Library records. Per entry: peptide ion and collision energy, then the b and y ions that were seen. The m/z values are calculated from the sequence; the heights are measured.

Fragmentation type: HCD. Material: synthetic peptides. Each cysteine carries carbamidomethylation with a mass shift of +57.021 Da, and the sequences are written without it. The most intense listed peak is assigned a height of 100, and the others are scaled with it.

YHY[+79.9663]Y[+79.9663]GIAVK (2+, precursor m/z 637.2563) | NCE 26
(147.113, 56) y1
(246.181, 35) y2
(301.130, 64) b2
(317.218, 24) y3
(430.302, 2) y4
(479.151, 4) b6(2+)
(487.324, 6) y5
(514.669, 3) b7(2+)
(544.159, 9) b3
(555.725, 100) y8(2+)
(730.354, 9) y6
(787.189, 2) b4
(844.210, 9) b5
(957.294, 27) b6
(973.383, 73) y7
(1028.331, 55) b7
(1127.400, 47) b8

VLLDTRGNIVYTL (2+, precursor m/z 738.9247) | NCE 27
(132.102, 6) y1
(213.160, 33) b2
(233.150, 100) y2
(326.244, 3) b3
(396.213, 27) y3
(435.246, 13) b8(2+)
(441.271, 2) b4
(491.788, 35) b9(2+)
(495.281, 3) y4
(541.322, 19) b10(2+)
(542.318, 2) b5
(622.854, 5) b11(2+)
(673.377, 7) b12(2+)
(698.420, 2) b6
(869.484, 13) b8
(982.568, 35) b9
(1036.579, 3) y9
(1081.636, 70) b10
(1151.605, 5) y10
(1244.700, 35) b11
(1264.690, 10) y11
(1345.747, 2) b12

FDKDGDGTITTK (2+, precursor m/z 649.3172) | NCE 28
(147.113, 12) y1
(248.160, 17) y2
(263.103, 8) b2
(349.208, 21) y3
(391.198, 7) b3
(462.292, 4) y4
(506.225, 21) b4
(518.269, 100) y10(2+)
(525.741, 1) b10(2+)
(563.246, 2) b5
(563.340, 2) y5
(575.783, 43) y11(2+)
(620.361, 23) y6
(678.273, 14) b6
(735.388, 4) y7
(792.410, 31) y8
(836.342, 4) b8
(907.437, 51) y9
(949.426, 6) b9
(1035.532, 12) y10
(1050.474, 5) b10
(1150.559, 3) y11
(1151.521, 4) b11

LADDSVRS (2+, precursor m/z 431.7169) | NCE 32
(185.128, 20) b2
(262.151, 3) y2
(300.155, 2) b3
(361.219, 6) y3
(448.251, 40) y4
(563.278, 36) y5
(678.305, 100) y6
(749.342, 86) y7

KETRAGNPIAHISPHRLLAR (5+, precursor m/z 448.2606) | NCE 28
(175.119, 8) y1
(354.889, 2) y9(3+)
(379.201, 24) b7(2+)
(392.548, 10) b11(3+)
(400.576, 28) y10(3+)
(424.255, 10) y11(3+)
(427.728, 16) b8(2+)
(431.772, 42) y7(2+)
(459.253, 4) b13(3+)
(472.324, 2) y4
(475.288, 100) y8(2+)
(484.270, 8) b9(2+)
(494.300, 12) y13(3+)
(519.788, 20) b10(2+)
(531.830, 94) y9(2+)
(588.318, 12) b11(2+)
(589.324, 4) b16(3+)
(600.360, 36) y10(2+)
(635.878, 68) y11(2+)
(757.395, 2) b7
(1038.569, 2) b10

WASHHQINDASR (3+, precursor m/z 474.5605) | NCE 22
(175.119, 2) y1
(258.124, 21) b2
(262.151, 3) y2
(281.633, 3) y5(2+)
(310.140, 4) b5(2+)
(333.188, 15) y3
(338.175, 3) y6(2+)
(345.156, 2) b3
(374.170, 21) b6(2+)
(402.204, 6) y7(2+)
(430.712, 24) b7(2+)
(448.215, 16) y4
(470.733, 22) y8(2+)
(482.215, 3) b4
(487.733, 10) b8(2+)
(539.263, 13) y9(2+)
(545.247, 11) b9(2+)
(562.258, 50) y5
(580.765, 1) b10(2+)
(582.779, 100) y10(2+)
(618.297, 90) y11(2+)
(624.281, 1) b11(2+)
(675.342, 12) y6
(747.332, 3) b6
(803.401, 4) y7
(940.460, 3) y8

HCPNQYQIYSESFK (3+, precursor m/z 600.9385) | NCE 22
(147.113, 4) y1
(255.100, 7) b4(2+)
(294.181, 3) y2
(298.097, 7) b2
(319.129, 34) b5(2+)
(380.679, 9) y6(2+)
(381.213, 3) y3
(400.661, 37) b6(2+)
(437.221, 9) y7(2+)
(464.690, 36) b7(2+)
(509.193, 13) b4
(510.256, 5) y4
(521.232, 21) b8(2+)
(582.782, 10) y9(2+)
(597.288, 34) y5
(602.764, 4) b9(2+)
(637.251, 100) b5
(760.351, 97) y6
(800.314, 25) b6
(873.435, 82) y7
(928.373, 40) b7
(1001.494, 53) y8
(1041.457, 10) b8
(1164.557, 10) y9

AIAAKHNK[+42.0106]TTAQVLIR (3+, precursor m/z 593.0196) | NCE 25
(175.119, 1) y1
(185.128, 7) b2
(256.166, 1) b3
(401.287, 2) y3
(438.756, 4) b8(2+)
(489.280, 3) b9(2+)
(500.355, 2) y4
(539.804, 2) b10(2+)
(575.322, 2) b11(2+)
(593.351, 100) y10(2+)
(628.414, 4) y5
(639.352, 2) b12(2+)
(661.881, 2) y11(2+)
(688.886, 1) b13(2+)
(699.451, 3) y6
(725.928, 3) y12(2+)
(761.447, 7) y13(2+)
(796.965, 42) y14(2+)
(800.499, 5) y7
(901.547, 4) y8

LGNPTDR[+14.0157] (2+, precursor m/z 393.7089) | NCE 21
(171.113, 19) b2
(189.135, 3) y1
(251.635, 18) y4(2+)
(285.156, 34) b3
(304.162, 1) y2
(308.656, 38) y5(2+)
(405.209, 5) y3
(502.262, 100) y4
(616.305, 21) y5
(673.326, 41) y6

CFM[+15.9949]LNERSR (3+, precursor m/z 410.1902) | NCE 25
(175.119, 3) y1
(209.630, 3) y3(2+)
(262.151, 1) y2
(274.151, 3) y4(2+)
(308.106, 6) b2
(331.172, 16) y5(2+)
(387.714, 55) y6(2+)
(418.252, 1) y3
(455.142, 3) b3
(461.232, 100) y7(2+)
(534.766, 50) y8(2+)